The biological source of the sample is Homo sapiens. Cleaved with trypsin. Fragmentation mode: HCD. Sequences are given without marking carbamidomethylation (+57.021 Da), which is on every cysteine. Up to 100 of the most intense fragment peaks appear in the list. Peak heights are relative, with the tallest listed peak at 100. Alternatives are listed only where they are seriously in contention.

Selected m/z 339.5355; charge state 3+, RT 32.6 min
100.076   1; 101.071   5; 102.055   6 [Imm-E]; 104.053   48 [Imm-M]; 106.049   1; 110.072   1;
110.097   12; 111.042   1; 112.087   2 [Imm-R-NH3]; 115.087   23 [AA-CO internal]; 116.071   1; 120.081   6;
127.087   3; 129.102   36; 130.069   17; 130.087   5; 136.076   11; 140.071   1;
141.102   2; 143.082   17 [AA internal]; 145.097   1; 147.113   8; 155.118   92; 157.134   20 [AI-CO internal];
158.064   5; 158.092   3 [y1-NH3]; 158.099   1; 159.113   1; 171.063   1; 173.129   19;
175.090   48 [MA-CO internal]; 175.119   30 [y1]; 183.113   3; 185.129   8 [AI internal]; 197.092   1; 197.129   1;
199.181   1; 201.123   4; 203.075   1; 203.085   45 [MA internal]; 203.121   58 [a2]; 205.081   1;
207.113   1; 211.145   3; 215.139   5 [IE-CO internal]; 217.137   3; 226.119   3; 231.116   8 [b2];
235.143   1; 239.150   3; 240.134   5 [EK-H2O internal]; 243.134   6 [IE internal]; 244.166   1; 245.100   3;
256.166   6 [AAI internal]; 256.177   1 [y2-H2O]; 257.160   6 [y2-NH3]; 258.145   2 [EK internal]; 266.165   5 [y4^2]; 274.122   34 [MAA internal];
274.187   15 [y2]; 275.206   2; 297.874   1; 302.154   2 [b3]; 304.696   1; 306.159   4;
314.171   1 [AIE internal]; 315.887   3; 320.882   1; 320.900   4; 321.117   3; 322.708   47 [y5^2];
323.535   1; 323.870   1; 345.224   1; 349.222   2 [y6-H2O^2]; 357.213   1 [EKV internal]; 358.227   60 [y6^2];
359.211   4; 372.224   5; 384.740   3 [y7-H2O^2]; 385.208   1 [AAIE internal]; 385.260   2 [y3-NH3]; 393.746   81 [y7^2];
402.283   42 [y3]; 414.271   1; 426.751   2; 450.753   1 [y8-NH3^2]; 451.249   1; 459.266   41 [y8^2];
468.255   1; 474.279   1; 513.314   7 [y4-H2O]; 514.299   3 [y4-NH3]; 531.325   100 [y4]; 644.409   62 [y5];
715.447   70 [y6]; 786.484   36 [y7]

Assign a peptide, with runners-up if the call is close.
VMAAIEKVR
ID confidence: 0.99

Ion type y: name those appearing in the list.
y1, y2, y3, y4, y5, y6, y7 and y8.

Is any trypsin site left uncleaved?
1, after K7.

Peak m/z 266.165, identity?
The peak at m/z 266.165 comes from y4^2, that is, the last 4 residues (EKVR), charge 2+.